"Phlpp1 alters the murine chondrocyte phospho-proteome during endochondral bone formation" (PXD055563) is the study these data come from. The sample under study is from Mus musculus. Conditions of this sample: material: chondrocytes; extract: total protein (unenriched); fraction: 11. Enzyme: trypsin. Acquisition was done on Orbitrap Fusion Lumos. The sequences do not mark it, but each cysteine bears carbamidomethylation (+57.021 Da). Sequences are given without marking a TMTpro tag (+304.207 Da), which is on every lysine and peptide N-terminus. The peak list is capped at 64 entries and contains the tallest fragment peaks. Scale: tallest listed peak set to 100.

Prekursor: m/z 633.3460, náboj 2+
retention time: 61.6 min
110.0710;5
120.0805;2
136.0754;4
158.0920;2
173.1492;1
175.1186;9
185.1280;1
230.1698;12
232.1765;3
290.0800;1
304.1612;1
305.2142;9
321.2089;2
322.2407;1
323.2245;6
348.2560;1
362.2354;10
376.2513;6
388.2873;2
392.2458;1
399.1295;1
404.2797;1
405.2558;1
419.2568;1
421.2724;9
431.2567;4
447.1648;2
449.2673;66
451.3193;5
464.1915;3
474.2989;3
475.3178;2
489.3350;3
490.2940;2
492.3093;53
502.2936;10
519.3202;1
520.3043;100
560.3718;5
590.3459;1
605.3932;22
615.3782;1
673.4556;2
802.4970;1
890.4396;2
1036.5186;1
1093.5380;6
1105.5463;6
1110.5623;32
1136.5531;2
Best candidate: ALALECER
ID confidence: 90%
Also possible: none in contention
Chemical formula: C47[13C]7H93N13[15N]2O17S
Monoisotopic mass: 1264.6770 Da
Precursor error: +0.3 ppm
Intensity explained: 11%
Protein: Uveal autoantigen with coiled-coil domains and ankyrin repeats (Uaca, Q8CGB3)
Protein positions: 481-488
Observed mass: 1264.677 Da
What each peak is:
- 158.09: y1-NH3
- 175.12: y1
- 304.16: y2
- 305.21: whole tag
- 348.26: a1
- 376.25: b1
- 447.16: y3-NH3
- 464.19: y3
- 489.34: b2
- 560.37: b3
- 673.46: b4
- 802.50: b5
- 890.44: y7